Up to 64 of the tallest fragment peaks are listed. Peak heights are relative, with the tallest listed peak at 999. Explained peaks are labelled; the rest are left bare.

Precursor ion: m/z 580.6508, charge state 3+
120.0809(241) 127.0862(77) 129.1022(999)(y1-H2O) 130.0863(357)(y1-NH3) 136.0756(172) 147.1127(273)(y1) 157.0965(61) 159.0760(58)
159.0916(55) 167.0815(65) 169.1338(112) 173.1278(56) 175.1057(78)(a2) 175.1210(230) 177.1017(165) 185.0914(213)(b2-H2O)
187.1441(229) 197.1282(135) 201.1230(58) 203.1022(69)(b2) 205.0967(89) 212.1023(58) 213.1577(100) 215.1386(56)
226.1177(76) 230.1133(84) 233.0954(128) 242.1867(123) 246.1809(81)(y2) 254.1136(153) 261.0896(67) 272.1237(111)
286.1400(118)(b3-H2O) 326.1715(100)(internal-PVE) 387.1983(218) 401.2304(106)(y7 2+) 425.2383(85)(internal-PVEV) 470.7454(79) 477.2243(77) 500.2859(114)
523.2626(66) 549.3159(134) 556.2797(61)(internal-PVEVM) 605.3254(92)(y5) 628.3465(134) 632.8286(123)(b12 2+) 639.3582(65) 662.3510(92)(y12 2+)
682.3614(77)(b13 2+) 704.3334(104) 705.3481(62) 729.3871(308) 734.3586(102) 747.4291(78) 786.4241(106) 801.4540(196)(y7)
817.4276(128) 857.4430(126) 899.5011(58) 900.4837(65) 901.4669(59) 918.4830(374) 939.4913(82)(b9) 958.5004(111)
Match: TTTIKDAAHPVEVMVK
Confidence: high, 99%
Elemental formula: C76H130N20O24S; Monoisotopic mass: 1738.9288 Da; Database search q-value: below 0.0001; Source protein: Uncharacterized protein (DPMN_187043, A0A9D4I746); Taxon: Dreissena polymorpha; Neutral mass: 1738.931 Da

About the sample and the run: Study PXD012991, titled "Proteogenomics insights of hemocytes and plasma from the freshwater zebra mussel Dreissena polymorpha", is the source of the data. Organism: Dreissena polymorpha. The proteins were cleaved with trypsin. Source instrument: Q Exactive.